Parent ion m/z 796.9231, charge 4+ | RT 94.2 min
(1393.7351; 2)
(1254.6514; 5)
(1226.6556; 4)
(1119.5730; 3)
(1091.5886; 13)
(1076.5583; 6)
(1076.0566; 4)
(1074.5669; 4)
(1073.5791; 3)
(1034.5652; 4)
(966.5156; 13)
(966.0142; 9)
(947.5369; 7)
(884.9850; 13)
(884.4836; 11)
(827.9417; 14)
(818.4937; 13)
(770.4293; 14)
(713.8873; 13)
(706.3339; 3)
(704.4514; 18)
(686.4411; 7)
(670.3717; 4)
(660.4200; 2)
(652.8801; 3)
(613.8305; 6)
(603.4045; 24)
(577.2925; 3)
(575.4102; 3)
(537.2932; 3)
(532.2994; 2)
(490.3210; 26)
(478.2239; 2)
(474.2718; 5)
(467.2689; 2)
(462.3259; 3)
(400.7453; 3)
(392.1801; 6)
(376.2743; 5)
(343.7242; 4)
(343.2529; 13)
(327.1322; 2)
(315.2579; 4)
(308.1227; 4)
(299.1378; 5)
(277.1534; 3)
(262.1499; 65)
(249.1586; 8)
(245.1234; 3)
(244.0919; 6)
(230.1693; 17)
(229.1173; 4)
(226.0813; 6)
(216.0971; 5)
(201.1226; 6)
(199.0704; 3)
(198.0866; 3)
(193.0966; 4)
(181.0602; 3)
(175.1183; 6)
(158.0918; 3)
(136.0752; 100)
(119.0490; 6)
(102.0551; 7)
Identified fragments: {"y(1)+": 175.1183, "y(2)+": 262.1499, "y(4)+": 478.2239, "y(5)+": 577.2925, "y(6)+": 706.3339, "y(7)++": 532.2994, "y(8)+": 1226.6556, "y(8)++": 613.8305, "y(9)++": 670.3717, "y(10)++": 713.8873, "y(11)++": 770.4293, "y(12)++": 827.9417, "y(13)++": 884.4836, "y(14)++": 966.0142, "y(16)++": 1076.0566, "y(17)++": 1119.5730, "b(1)+": 343.2529, "b(2)+": 490.3210, "b(3)+": 603.4045, "b(4)+": 704.4514, "b(5)+": 818.4937, "b(6)+": 947.5369, "b(7)+": 1034.5652, "b(8)+": 1091.5886, "b(9)+": 1254.6514, "y(1)-NH3+": 158.0918, "y(2)-NH3+": 245.1234, "b(4)-H2O+": 686.4411, "b(8)-H2O+": 1073.5791, "b(8)-NH3+": 1074.5669, "a(1)+": 315.2579, "a(2)+": 462.3259, "a(3)+": 575.4102, "internal TN-H2O": 198.0866, "internal IS": 201.1226, "internal TN": 216.0971, "internal NE-H2O": 226.0813, "internal LD": 229.1173, "internal NE": 244.0919, "internal YL-CO": 249.1586, "internal YL": 277.1534, "internal YY-CO": 299.1378, "internal SGY": 308.1227, "internal YY": 327.1322, "internal YLD": 392.1801, "immonium E": 102.0551, "immonium Y": 136.0752, "intact tag": 230.1693, "y(13)++ 13C": 884.9850, "y(14)++ 13C": 966.5156, "y(16)++ 13C": 1076.5583}
Leading candidate: [TMT6plex]-LFLTNESGYYLDISLYK[TMT6plex]EVTDSR, near certain, 99%
Modified residues: a TMT 6/10/11-plex tag on the N-terminus and a TMT 6/10/11-plex tag on K17; Molecular formula: C140[13C]8H228N30[15N]2O45; Error: -3.5 ppm; Protein match: Acetyl-CoA carboxylase 1 (Acaca, Q5SWU9); Precursor neutral mass: 3183.663 Da; Residues whose order the peaks leave open: T20-D21

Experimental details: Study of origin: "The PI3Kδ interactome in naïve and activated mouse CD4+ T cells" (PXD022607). Sample organism: Mus musculus. Experimental condition: material: CD4+ T cell blasts; extract: streptavidin affinity purification; mixed: p110δ-AviTag vs control pull-down, unstimulated vs TCR-stimulated. Protein digestion was performed with trypsin. The measurements used Q Exactive Plus as the mass spectrometer and HCD for fragmentation.